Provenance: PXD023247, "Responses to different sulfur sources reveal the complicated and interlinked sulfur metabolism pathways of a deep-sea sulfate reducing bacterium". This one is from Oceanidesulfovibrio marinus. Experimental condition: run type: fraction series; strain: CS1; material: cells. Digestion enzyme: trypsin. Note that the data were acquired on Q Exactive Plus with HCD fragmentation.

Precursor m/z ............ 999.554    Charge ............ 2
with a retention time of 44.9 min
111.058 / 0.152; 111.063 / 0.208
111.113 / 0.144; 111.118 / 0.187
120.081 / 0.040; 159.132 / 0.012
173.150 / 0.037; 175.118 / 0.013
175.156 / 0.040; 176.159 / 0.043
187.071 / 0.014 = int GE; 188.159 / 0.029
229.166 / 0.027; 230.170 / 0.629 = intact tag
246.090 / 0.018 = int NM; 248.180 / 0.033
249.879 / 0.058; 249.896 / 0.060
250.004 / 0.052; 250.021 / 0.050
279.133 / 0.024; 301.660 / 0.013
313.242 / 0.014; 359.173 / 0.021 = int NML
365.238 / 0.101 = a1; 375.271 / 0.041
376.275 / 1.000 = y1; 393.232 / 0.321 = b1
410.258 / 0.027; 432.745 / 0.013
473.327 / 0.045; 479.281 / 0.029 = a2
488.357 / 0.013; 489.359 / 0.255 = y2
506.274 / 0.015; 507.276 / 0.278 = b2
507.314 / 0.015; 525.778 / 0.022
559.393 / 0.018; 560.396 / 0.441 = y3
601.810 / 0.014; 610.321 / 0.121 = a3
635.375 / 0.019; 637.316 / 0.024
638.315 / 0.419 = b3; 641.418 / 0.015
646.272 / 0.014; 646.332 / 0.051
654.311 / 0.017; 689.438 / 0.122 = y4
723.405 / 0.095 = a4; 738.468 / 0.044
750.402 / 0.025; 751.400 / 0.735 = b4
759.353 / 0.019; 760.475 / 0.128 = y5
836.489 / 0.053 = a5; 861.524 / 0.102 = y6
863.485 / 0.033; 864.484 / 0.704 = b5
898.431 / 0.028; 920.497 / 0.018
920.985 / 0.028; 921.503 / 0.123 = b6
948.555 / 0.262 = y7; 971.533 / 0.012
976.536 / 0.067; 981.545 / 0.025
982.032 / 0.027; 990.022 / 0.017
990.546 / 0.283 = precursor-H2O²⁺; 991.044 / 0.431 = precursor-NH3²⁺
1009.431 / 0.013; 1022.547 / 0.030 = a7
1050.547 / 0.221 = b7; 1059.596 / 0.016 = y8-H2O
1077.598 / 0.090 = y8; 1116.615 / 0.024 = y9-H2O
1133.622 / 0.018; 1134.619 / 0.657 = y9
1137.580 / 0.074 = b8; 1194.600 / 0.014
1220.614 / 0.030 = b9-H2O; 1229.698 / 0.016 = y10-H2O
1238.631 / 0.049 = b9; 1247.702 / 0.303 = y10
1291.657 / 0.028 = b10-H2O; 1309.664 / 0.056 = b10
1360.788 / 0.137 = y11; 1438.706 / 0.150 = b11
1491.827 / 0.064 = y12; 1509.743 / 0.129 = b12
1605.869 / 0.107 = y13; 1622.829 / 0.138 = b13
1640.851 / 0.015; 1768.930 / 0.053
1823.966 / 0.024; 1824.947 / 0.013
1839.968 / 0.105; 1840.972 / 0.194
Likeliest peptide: [+229.1629]-YNMLIGESTAEAIK[+229.1629]
Probability correct: 0.99
Alternative assignments: n/a
Formula: C83[13C]8H150N18[15N]2O27S
Explained intensity: 79%
Cleavages seen: 13 of 13
Source protein: Cell shape-determining protein MreB (mreB, A0A6P1ZK34)
Position in protein: 207-220
Species: Oceanidesulfovibrio marinus
Measured neutral mass: 1997.093 Da